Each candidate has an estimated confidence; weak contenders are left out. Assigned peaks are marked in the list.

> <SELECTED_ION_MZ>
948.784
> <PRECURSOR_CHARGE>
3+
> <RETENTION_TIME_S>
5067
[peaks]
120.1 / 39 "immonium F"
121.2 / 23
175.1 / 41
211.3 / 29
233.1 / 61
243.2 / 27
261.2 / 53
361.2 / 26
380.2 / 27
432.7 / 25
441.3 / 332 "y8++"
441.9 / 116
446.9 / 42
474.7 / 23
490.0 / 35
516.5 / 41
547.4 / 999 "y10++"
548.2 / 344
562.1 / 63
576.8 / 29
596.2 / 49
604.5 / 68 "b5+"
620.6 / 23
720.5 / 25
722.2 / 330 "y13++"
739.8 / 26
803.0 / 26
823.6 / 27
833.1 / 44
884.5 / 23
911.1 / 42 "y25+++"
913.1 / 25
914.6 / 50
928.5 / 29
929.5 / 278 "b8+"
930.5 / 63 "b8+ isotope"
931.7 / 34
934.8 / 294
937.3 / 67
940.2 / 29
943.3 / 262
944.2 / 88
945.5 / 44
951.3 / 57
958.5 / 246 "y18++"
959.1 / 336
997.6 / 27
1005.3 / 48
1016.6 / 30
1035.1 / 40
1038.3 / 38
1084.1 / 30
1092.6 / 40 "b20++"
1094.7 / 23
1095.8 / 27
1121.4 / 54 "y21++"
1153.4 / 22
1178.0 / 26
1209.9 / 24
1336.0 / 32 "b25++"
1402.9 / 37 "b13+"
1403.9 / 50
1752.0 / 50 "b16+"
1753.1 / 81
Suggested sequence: (carb)-AYGLRPIDGPFGDFSDPDGYTSAARR [35%]

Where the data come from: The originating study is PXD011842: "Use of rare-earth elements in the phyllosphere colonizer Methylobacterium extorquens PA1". Taxon: Methylorubrum extorquens PA1. The sample: strain: PA1; material: bacterial cells. Cleaved with trypsin. Peptides were fragmented with HCD and the spectra were recorded on Orbitrap Fusion. Fragment masses are of low resolution, good to about 0.5 m/z.